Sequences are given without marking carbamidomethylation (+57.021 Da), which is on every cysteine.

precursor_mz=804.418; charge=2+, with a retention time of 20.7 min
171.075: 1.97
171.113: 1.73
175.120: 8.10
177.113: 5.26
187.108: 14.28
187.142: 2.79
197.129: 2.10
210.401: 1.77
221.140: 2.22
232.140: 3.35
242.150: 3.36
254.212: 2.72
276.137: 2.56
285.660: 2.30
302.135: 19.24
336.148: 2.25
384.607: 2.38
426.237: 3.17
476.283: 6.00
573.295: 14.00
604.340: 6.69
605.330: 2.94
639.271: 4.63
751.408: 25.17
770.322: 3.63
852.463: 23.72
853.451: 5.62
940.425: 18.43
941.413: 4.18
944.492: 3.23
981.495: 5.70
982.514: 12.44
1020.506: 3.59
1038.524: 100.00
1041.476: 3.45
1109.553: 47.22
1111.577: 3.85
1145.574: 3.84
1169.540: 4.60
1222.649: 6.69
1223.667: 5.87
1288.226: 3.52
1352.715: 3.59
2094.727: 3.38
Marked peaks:
internal-GI 171.11
y1 175.12
internal-IQ 242.15
internal-FQ 276.14
y4 476.28
y5 604.34
y6 751.41
y7 852.46
y8 981.50
y9-H2O 1020.51
y9 1038.52
y10 1109.55
y11 1222.65
Ranking:
#1 SGIQLAGETFQSTLR 90%
Modifications: none | Explained intensity: 59% | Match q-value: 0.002 | Neutral mass: 1606.821 Da | Order not shown by the fragments: S1-Q4, S12-L14

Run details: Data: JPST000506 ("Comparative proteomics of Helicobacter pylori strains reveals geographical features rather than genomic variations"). The sample: organism: Helicobacter pylori. Proteins were subjected to digestion with trypsin.